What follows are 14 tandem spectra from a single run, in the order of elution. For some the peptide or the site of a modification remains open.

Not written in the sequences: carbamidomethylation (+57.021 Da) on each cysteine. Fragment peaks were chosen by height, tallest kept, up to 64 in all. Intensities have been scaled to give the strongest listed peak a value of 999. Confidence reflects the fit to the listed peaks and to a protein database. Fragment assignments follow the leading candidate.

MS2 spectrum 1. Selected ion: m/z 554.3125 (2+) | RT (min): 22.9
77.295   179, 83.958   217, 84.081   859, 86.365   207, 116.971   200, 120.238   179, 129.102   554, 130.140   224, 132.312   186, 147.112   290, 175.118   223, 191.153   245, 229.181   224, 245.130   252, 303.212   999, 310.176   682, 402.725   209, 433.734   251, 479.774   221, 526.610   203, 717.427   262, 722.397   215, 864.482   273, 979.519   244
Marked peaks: y1 (175.12), y2 (303.21), y6 (717.43), y7 (864.48), y8 (979.52), imm(K-NH3) (84.08)
Likeliest peptide: KDFTVVDKR
Assignment confidence: 95%
Mass error: +1.8 ppm; Share of listed intensity explained: 38%; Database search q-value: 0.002; Organism: Bacillus atrophaeus; Neutral mass: 1106.610 Da

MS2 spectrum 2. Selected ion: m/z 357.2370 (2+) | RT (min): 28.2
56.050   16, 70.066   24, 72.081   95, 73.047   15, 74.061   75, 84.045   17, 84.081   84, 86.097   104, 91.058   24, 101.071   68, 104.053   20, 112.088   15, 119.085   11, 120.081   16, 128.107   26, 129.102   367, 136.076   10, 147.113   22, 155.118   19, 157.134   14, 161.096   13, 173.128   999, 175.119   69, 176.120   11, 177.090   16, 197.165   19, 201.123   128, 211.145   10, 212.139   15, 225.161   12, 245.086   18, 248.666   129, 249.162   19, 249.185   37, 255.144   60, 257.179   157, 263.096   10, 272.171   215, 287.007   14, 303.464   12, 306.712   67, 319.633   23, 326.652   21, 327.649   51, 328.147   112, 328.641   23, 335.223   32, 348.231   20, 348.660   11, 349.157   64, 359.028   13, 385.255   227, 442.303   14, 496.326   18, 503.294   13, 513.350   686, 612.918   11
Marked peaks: none
Likeliest peptide: no reliable match
Neutral mass: 712.459 Da

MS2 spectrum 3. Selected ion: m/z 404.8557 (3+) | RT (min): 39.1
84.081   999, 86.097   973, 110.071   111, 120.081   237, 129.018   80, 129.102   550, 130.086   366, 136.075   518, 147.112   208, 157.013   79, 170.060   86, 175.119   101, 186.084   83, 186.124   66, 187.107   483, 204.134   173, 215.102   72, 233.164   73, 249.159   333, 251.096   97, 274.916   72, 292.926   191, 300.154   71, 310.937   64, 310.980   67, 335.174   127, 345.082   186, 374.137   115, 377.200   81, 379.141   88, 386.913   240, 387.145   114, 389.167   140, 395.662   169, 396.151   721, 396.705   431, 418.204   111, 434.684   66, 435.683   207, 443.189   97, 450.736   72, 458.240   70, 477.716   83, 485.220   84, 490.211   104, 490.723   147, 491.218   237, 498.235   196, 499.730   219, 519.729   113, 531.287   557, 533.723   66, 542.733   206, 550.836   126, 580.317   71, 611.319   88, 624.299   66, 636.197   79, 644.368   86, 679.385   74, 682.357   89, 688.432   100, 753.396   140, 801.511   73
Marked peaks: none
Likeliest peptide: unassigned
Neutral mass: 1211.545 Da

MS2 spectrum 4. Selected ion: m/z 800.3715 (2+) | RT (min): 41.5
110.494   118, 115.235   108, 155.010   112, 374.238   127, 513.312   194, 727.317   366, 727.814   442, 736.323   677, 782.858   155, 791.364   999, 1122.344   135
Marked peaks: none
Likeliest peptide: no reliable match
Neutral mass: 1598.728 Da

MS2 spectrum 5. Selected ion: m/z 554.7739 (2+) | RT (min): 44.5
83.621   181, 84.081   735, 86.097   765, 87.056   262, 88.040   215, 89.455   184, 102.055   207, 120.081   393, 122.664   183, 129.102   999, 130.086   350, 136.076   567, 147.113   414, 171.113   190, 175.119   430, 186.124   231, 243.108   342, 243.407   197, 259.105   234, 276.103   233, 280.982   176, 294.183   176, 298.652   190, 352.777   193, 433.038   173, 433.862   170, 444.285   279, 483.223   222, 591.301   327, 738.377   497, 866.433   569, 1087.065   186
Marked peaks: y1 (175.12), y5 (591.30), y6 (738.38), y7 (866.43), b2 (243.11), a1 (87.06), imm(L/I) (86.10), imm(E) (102.06), imm(F) (120.08)
Likeliest peptide: NQQFSSLER
Assignment confidence: 80%
Neutral mass: 1107.533 Da

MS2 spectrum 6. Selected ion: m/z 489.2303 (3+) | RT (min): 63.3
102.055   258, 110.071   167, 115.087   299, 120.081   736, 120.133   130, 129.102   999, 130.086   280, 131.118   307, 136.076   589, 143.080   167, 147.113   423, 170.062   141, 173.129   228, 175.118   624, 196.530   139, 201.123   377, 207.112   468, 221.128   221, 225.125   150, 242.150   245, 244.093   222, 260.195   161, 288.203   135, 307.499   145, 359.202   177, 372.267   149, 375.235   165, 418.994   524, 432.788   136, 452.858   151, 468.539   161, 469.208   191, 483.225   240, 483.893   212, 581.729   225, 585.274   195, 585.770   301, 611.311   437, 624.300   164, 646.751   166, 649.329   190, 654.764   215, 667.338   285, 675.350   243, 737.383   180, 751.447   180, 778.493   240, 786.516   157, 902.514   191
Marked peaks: none
Likeliest peptide: unidentified
Neutral mass: 1464.669 Da

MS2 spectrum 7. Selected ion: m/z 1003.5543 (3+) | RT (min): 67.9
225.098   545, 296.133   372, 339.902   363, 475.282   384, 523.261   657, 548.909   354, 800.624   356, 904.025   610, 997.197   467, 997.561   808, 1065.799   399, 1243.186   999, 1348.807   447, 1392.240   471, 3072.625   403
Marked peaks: none
Likeliest peptide: unassigned
Neutral mass: 3007.641 Da

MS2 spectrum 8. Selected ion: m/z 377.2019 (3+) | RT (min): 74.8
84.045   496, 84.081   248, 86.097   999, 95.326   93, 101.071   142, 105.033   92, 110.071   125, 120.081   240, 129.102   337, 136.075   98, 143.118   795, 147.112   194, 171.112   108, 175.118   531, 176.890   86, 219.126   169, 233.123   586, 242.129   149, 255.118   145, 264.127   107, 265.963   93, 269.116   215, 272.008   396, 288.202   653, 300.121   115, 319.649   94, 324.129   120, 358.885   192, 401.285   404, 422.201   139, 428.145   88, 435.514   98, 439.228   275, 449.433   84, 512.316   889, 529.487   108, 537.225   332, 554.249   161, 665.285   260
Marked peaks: none
Likeliest peptide: no reliable match
Neutral mass: 1128.584 Da

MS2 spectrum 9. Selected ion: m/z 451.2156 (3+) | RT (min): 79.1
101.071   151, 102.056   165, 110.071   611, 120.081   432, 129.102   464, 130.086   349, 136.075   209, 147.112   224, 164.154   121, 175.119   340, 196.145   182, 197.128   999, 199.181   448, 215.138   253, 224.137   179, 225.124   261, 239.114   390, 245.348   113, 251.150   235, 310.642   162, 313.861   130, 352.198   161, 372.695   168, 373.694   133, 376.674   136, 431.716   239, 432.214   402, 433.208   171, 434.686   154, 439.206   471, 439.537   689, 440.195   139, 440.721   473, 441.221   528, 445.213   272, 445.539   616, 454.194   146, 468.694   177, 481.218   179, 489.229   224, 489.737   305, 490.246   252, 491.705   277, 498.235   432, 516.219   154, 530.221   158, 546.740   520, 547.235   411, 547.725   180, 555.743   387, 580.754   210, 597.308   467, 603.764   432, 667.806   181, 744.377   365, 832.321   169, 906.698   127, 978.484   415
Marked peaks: none
Likeliest peptide: no confident match
Neutral mass: 1350.625 Da

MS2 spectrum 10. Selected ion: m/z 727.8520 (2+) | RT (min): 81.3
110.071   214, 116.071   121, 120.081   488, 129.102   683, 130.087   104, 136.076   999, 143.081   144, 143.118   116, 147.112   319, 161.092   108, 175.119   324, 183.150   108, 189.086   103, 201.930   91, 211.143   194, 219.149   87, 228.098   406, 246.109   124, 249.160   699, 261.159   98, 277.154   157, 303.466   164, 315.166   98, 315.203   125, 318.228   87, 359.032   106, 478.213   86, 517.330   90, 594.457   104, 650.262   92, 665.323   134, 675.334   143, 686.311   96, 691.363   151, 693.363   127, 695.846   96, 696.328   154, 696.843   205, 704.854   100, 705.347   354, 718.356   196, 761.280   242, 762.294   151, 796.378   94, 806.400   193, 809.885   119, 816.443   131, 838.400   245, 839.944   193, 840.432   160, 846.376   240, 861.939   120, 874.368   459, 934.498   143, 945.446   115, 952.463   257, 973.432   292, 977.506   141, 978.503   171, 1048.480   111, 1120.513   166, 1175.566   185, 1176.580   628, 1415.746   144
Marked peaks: none
Likeliest peptide: unidentified
Neutral mass: 1453.689 Da

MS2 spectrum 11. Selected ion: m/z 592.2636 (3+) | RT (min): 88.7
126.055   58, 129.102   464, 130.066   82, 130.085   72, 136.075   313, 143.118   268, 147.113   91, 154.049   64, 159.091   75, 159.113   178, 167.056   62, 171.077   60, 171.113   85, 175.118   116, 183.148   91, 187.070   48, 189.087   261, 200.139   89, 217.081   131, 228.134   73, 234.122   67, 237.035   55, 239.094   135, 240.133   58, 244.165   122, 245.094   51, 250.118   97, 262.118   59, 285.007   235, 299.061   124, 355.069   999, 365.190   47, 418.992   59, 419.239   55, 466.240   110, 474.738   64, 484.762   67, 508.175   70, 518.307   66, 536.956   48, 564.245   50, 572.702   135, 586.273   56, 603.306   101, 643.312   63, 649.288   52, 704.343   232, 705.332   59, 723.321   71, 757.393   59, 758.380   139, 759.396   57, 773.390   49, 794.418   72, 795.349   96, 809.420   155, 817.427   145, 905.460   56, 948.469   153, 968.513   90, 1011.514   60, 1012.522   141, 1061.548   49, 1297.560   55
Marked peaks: none
Likeliest peptide: no reliable match
Neutral mass: 1773.769 Da

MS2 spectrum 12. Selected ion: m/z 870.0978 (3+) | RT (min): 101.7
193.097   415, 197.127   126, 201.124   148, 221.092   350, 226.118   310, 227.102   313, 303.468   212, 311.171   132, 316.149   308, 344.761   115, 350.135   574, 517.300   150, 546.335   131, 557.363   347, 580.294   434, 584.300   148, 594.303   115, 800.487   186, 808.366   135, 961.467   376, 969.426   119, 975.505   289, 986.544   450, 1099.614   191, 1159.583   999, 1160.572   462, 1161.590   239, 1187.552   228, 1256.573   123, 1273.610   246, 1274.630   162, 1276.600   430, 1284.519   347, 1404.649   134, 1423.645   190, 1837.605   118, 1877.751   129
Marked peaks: y5 (557.36), y8 (800.49), y10 (986.54), y11 (1099.61), b11 (1284.52)
Likeliest peptide: AEGWIHSVCDEPQIGEGSVPTVLK
Assignment confidence: 60%
Neutral mass: 2607.272 Da

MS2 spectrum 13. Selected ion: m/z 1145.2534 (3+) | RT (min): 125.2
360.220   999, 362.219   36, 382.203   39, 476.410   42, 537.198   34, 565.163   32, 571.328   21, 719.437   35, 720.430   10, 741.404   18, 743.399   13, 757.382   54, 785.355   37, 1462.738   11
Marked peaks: none
Likeliest peptide: none found
Neutral mass: 3432.738 Da

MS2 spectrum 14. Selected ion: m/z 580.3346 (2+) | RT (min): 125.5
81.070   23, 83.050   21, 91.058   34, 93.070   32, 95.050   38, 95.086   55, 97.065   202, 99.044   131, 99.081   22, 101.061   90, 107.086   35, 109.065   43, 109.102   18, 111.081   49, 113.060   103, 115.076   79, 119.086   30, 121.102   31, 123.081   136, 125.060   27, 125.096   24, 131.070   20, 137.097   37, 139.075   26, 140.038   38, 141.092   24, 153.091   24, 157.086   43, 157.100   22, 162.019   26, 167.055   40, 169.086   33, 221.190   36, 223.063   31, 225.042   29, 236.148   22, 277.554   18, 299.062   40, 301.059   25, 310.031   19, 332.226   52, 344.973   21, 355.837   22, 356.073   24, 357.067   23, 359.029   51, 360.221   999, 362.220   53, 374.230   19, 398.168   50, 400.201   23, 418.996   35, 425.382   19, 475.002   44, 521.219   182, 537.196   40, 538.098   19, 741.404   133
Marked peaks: none
Likeliest peptide: no peptide assigned
Neutral mass: 1158.655 Da

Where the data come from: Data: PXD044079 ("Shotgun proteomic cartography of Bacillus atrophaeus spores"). The sample was obtained from Bacillus atrophaeus ATCC 9372. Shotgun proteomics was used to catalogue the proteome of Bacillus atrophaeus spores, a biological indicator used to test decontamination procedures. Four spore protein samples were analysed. The sample: strain: ATCC 9372; material: spores; extract: SDS-PAGE single band, trypsin digest. For digestion, trypsin was used. Instrument | Q Exactive HF.